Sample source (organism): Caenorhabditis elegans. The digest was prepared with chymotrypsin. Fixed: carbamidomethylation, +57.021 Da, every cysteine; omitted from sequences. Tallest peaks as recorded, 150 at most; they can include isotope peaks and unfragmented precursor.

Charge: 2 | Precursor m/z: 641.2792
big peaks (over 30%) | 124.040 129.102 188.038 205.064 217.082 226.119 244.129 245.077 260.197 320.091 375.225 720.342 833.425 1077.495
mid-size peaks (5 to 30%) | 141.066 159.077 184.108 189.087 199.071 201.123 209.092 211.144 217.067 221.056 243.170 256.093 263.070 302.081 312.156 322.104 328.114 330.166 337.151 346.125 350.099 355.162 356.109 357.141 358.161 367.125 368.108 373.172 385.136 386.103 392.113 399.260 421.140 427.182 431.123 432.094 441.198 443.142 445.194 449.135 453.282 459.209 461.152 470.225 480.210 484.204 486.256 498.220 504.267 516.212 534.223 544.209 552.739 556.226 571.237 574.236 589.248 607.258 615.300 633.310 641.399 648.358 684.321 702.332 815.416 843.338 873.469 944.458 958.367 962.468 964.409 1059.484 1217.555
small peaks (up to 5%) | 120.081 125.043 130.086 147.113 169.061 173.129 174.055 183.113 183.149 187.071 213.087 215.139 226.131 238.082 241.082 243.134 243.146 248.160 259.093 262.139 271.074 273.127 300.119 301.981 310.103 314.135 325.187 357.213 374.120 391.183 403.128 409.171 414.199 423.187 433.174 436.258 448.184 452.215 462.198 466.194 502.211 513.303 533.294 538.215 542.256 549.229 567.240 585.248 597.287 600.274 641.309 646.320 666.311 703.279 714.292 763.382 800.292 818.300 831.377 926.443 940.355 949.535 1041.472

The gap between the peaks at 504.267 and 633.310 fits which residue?
The gap equals 129.043 and corresponds to glutamate (E), which has a residue mass of 129.043.

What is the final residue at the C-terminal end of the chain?
Leucine or isoleucine (L/I)

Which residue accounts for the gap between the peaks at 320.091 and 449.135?
Between the peaks lies a gap of 129.044, matching glutamate (E), for which the residue mass is 129.043.

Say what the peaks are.
b_2-CH4SO 141.066 | b_2 205.064 | y_2-NH3 243.170 | b_3-CH4SO 256.093 | y_2 260.197 | b_3-H2O 302.081 | internal-ELS-H2O 312.156 | b_3 320.091 | internal-SEE-H2O 328.114 | internal-ELS 330.166 | internal-SEE 346.125 | internal-EDK-H2O 355.162 | internal-EED-H2O 356.109 | y_3-H2O 357.213 | internal-DEL 358.161 | internal-EDK 373.172 | internal-EED 374.120 | y_3 375.225 | b_4-CH4SO 385.136 | internal-M[Oxidation]DE 392.113 | a_4 421.140 | b_4-H2O 431.123 | internal-DELS 445.194 | b_4 449.135 | internal-ELSE 459.209 | internal-SEED 461.152 | y_4-H2O 486.256 | b_5-CH4SO 498.220 | internal-EEDK 502.211 | y_4 504.267 | b_5-H2O 544.209 | b_6-CH4SO 585.248 | y_5-H2O 615.300 | y_5 633.310 | y_6-H2O 702.332 | b_7-CH4SO 714.292 | y_6 720.342 | y_7-H2O 815.416 | y_7 833.425 | b_8-CH4SO 843.338 | y_8-H2O 944.458 | b_9-CH4SO 958.367 | y_8 962.468 | y_9-H2O 1059.484 | y_9 1077.495

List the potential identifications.
GM[Oxidation]DELSEEDKL
Estimated probability: 99%

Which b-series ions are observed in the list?
b2, b3 and b4.